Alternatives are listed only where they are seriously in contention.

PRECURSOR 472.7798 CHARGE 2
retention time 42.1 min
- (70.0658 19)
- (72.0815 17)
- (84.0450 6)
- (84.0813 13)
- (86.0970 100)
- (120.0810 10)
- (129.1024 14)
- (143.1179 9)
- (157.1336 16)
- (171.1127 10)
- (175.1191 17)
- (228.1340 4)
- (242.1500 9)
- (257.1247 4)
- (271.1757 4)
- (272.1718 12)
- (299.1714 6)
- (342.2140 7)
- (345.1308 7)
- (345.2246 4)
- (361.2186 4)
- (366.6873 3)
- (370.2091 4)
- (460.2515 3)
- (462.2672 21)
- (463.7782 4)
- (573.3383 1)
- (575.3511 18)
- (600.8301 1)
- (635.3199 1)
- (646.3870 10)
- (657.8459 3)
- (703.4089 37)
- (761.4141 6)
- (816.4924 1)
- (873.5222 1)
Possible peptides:
1) AGLGAITSVR: 0.99
Calculated mass: 943.5451 Da | Matched intensity: 70% | Backbone bonds with an ion: 8 of 9 | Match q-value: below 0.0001 | From protein: Lysine-specific demethylase 3A (Kdm3a, Q6PCM1) | Protein positions: 123-132 | Organism: Mus musculus
Identified fragments: imm. V = 72.0815 | imm. L/I = 86.0970 | int GL-CO = 143.1179 | int GL = 171.1127 | y1 = 175.1191 | int GLG = 228.1340 | b3 = 242.1500 | a4 = 271.1757 | b4 = 299.1714 | a5 = 342.2140 | y3 = 361.2186 | b5 = 370.2091 | y4 = 462.2672 | precursor-H2O²⁺ = 463.7782 | y5 = 575.3511 | y6 = 646.3870 | y7 = 703.4089 | y8 = 816.4924 | y9 = 873.5222

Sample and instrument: Derived from Mus musculus. The sample: material: nuclear extract; extract: GFP-trap immunoprecipitate. The protein sample was treated with trypsin for digestion. For these measurements the instrument was Q Exactive HF-X and fragmentation was done by HCD.